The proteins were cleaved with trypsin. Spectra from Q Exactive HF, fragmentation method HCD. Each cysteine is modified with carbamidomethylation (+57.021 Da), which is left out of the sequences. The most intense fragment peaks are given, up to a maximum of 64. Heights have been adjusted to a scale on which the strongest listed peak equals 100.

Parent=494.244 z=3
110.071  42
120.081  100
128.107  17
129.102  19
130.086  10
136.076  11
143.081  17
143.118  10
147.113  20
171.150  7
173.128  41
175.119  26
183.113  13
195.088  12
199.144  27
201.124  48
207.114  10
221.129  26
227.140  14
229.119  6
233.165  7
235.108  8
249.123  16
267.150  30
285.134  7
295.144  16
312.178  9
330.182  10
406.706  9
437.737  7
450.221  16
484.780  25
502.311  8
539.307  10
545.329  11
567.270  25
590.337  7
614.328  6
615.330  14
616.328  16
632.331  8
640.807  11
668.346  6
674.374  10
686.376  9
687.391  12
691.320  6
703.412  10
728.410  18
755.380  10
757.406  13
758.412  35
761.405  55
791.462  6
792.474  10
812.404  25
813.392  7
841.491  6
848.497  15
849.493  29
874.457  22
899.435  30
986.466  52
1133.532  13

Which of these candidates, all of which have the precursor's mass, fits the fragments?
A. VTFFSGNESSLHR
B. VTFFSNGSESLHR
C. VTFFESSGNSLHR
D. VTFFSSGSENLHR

Option D. b and y ions with a match: 10 for A, 10 for B, 8 for C and 14 for D.

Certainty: 99%
Ion assignments: immonium H (110.071), immonium F (120.081), a(2) (173.128), y(1) (175.119), b(2)-H2O (183.113), b(2) (201.124), int(FS-CO) (207.114), int(TF-CO) (221.129), int(FS) (235.108), int(TF) (249.123), int(FF-CO) (267.150), int(FF) (295.144), y(2) (312.178), b(3)-H2O (330.182), y(7)++ (406.706), y(8)++ (450.221), y(4) (539.307), y(10)++ (567.270), y(11)++ (640.807), y(5) (668.346), y(6) (755.380), y(7) (812.404), y(8) (899.435), y(9) (986.466), y(10) (1133.532)